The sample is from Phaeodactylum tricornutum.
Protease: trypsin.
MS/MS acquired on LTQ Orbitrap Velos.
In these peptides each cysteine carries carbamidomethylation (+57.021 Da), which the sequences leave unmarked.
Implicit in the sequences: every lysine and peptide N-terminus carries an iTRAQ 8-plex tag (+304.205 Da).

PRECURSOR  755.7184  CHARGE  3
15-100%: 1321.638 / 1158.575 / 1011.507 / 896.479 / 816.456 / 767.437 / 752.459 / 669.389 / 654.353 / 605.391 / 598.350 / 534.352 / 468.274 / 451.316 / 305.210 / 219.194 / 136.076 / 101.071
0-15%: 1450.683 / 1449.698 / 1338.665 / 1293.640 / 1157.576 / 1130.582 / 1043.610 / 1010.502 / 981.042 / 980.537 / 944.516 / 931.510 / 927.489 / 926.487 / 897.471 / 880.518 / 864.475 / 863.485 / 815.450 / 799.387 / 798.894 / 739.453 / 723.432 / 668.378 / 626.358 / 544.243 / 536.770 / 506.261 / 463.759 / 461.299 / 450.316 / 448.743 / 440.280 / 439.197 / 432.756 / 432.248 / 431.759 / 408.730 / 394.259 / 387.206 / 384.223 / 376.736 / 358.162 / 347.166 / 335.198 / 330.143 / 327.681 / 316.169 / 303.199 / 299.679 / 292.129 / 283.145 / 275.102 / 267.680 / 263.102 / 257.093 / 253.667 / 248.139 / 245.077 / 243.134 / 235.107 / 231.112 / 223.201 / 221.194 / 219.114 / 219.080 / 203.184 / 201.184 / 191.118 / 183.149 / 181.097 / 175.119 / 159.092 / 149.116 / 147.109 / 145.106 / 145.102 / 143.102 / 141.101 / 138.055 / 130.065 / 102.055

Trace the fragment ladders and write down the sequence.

The precursor, m/z 755.7184 with charge state 3+, has neutral mass 2264.133 Da.

The y series is read from the C-terminus and starts from water plus a proton (19.018):
y1 451.316: +432.298 = K(+304.21)
y2 598.350: +147.034 = M(+15.99)
y3 669.389: +71.039 = A
y4 816.456: +147.067 = F
y5 944.516: +128.060 = Q
End of the y ladder to MH+: 1320.62 = unidentified residues

The b series is read from the N-terminus and starts from a proton (1.007):
b1 468.274: +467.267 = Y with the terminal +304.21
b2 654.353: +186.079 = W
b3 767.437: +113.084 = L/I
b4 896.479: +129.042 = E
b5 1011.507: +115.028 = D
b6 1158.575: +147.068 = F
b7 1321.638: +163.063 = Y
b8 1449.698: +128.060 = Q

The match is the peptide YWLEDFYQFAM[Oxidation]K. Its calculated mass is 2264.144 Da. The steps do not tell L from I, so the letters chosen there are not shown by the ladders.

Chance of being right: 0.99
Assigned peaks: 101.071 (imm. Q), 102.055 (imm. E), 136.076 (imm. Y), 159.092 (imm. W), 191.118 (internal FA-CO), 219.080 (internal AM[Oxidation]), 219.114 (internal FA), 235.107 (internal DF-CO), 243.134 (internal LE), 245.077 (internal ED), 263.102 (internal DF), 267.680 (y2-CH4SO++), 292.129 (internal YQ), 299.679 (y2++), 303.199 (y3-CH4SO++), 305.210 (whole tag), 335.198 (y3++), 358.162 (internal LED), 376.736 (y4-CH4SO++), 408.730 (y4++), 439.197 (internal FYQ), 440.280 (a1), 451.316 (y1), 468.274 (b1), 534.352 (y2-CH4SO), 598.350 (y2), 605.391 (y3-CH4SO), 626.358 (a2), 654.353 (b2), 669.389 (y3), 752.459 (y4-CH4SO), 767.437 (b3), 816.456 (y4), 880.518 (y5-CH4SO), 896.479 (b4), 927.489 (y5-NH3), 944.516 (y5), 1011.507 (b5), 1130.582 (a6), 1158.575 (b6), 1293.640 (a7), 1321.638 (b7), 1449.698 (b8)